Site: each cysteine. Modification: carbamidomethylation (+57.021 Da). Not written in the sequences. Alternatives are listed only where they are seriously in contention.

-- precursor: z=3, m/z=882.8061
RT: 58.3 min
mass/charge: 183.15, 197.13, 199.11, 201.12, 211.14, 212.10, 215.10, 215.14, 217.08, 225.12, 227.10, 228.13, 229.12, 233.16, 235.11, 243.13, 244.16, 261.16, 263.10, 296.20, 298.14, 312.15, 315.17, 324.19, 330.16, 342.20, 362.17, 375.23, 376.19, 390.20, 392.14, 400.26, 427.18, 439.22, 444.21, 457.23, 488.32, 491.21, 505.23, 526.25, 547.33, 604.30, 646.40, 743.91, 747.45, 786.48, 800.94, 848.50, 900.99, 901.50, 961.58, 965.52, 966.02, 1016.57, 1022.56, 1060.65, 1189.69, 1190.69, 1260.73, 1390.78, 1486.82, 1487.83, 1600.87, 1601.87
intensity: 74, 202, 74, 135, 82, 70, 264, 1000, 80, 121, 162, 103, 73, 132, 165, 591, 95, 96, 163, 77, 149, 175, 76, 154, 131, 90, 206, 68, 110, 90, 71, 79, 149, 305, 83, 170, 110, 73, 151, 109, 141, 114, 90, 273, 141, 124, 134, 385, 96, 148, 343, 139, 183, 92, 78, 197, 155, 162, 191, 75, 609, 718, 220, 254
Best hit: EIVDFIESINPEAEVITTVFRPK (99%)
Theoretical neutral mass: 2645.3952 Da | Matched intensity: 90% | Bond coverage: 18 of 22 | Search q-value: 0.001 | Protein match: Cyclic 2,3-diphosphoglycerate synthetase (cpgS, O26325) | Position in protein: 318-340 | Measured neutral mass: 2645.396 Da | Residues the ladder does not order: E1-I2, S8-I9, P11-E12, P22-K23
Matched peaks: 215.14 (a(2)), 1487.83 (y(13) M+1), 1486.82 (y(13)), 243.13 (b(2)), 848.50 (y(7)), 961.58 (y(8)), 439.22 (b(4)-H2O), 743.91 (y(13)²⁺), 215.10 (VD internal), 1601.87 (y(14) M+1), 1600.87 (y(14)), 362.17 (VDF internal), 1060.65 (y(9)), 1260.73 (y(11)), 966.02 (y(17)²⁺ M+1), 312.15 (IES-H2O internal), 457.23 (b(4)), 235.11 (DF-CO internal), 263.10 (DF internal), 1190.69 (y(10) M+1), 227.10 (PE internal), 1189.69 (y(10)), 324.19 (b(3)-H2O), 505.23 (DFIE internal), 298.14 (PEA internal), 427.18 (PEAE internal), 901.50 (y(16)²⁺ M+1), 747.45 (y(6)), 547.33 (y(4)), 965.52 (y(17)²⁺), 201.12 (SI internal), 800.94 (y(14)²⁺), 233.16 (FI-CO internal), 330.16 (IES internal), 225.12 (b(2)-H2O), 604.30 (b(5)), 376.19 (DFI internal), 526.25 (PEAEV internal), 228.13 (IN internal), 261.16 (FI internal), 900.99 (y(16)²⁺), 244.16 (y(2)), 646.40 (y(5)), 342.20 (b(3)), 390.20 (FIE internal), 444.21 (ESIN internal), 217.08 (ES internal), 400.26 (y(3)), 315.17 (SIN internal), 199.11 (PE-CO internal), 229.12 (EV internal), 212.10 (NP internal)

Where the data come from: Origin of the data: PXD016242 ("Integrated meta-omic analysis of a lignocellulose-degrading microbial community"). Sample conditions: organism: SEM1b microbial consortium (Ruminiclostridium thermocellum, Coprothermobacter proteolyticus, Methanothermobacter thermautotrophicus and others); material: cells from culture; medium: spruce cellulose medium; time: 18 h. The peptides come from proteins digested with trypsin. Precursors were fragmented using HCD; instrument: Q Exactive.